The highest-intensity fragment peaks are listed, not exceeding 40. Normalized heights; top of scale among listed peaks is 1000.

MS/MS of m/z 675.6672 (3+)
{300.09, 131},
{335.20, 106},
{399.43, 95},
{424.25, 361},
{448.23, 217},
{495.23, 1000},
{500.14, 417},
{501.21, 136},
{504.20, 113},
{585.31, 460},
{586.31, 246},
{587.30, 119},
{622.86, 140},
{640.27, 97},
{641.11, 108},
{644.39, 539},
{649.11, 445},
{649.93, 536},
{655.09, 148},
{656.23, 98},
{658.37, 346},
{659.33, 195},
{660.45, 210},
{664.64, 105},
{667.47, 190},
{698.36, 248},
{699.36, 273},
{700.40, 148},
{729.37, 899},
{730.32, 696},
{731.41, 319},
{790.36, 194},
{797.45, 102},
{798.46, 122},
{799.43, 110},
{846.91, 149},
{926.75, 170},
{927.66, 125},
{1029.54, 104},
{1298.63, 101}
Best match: [TMT6plex]-GC[Carbamidomethyl]GPGAPSDAEVLHLC[Carbamidomethyl]R
Estimated confidence: confident, 99%
Modified residues: a TMT 6/10/11-plex tag on the N-terminus, carbamidomethylation on C2 and carbamidomethylation on C16
Chemical formula: C81[13C]4H138N25[15N]O27S2
Calculated mass: 2023.9771 Da
Precursor error: +1.3 ppm
Intensity explained: 35%
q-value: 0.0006
Protein match: 1-phosphatidylinositol 4,5-bisphosphate phosphodiesterase gamma-1 (PLCG1, P19174)
Position in protein: 11-27
Precursor neutral mass: 2023.980 Da
Peptide ends: one end was not made by the enzyme
Residues whose order the peaks leave open: G1-C2, P4-G5, P7-E11, C16-R17
Fragment matches:
  335.20 y2
  448.23 y3
  585.31 y4
  698.36 y5
  797.45 y6
  399.43 y6++
  649.11 y11++
  790.36 y15++
  504.20 b3
  658.37 b5
  729.37 b6
  664.64 b12++
  798.46 a7
  659.33 b5 isotope

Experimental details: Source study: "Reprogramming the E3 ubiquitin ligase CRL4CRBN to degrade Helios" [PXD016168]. Material from Homo sapiens was analysed. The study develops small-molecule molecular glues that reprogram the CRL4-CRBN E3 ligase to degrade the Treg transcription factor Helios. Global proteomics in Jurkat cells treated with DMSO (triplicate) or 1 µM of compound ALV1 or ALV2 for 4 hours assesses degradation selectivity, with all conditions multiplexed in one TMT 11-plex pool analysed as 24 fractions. Recorded for this sample: run type: fraction series; strain: Jurkat; material: cells; health: T-cell acute lymphoblastic leukemia cell line; time: 4 hours; tmt channels: vehicle (DMSO) x3, ALV1 1 µM, ALV2 1 µM; fraction: 7. enzyme=trypsin. Precursors were fragmented using CID; instrument: Orbitrap Fusion Lumos. MS2 resolution: low (0.5 m/z tolerance).